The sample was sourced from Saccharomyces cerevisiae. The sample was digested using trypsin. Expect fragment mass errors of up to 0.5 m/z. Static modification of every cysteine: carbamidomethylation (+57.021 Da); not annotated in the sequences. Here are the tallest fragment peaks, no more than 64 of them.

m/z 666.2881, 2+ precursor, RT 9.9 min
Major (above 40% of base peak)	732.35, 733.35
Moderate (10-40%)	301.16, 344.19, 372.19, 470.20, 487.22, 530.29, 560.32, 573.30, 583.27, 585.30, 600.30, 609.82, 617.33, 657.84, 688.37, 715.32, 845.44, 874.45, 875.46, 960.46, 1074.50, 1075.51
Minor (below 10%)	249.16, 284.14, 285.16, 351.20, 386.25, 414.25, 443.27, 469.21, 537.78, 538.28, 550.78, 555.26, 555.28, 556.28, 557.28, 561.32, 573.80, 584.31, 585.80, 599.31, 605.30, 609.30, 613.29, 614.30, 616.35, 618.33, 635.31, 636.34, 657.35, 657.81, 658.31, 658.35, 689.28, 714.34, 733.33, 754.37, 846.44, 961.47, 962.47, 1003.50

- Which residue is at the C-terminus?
  Threonine, i.e. T.

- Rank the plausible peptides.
  1. DAANDIDSSVHST | very strong, 99%

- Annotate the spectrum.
  y3 at 344.19; y4 at 443.27; y5 at 530.29; y6 at 617.33; y7 at 732.35; y8 at 845.44; y9 at 960.46; y10 at 1074.50; y10++ at 537.78; y11++ at 573.30; b4 at 372.19; b5 at 487.22; b6 at 600.30; b7 at 715.32; y6-H2O at 599.31; y7-H2O at 714.34; b5-H2O at 469.21; b5-NH3 at 470.20; b6-NH3 at 583.27; p-H2O++ at 657.35; b6-NH3 isotope at 584.31; y6 isotope at 618.33; y7 isotope at 733.33; y8 isotope at 846.44; y9 isotope at 961.47

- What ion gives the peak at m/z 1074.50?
  At m/z 1074.50: y10, corresponding to the last 10 residues (NDIDSSVHST), charge 1+.

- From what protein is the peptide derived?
  Sterol 3-beta-glucosyltransferase (ATG26, Q06321), residues 498 to 510.

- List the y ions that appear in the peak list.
  y3, y4, y5, y6, y7, y8, y9, y10 and y11.

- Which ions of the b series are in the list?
  b4, b5, b6 and b7.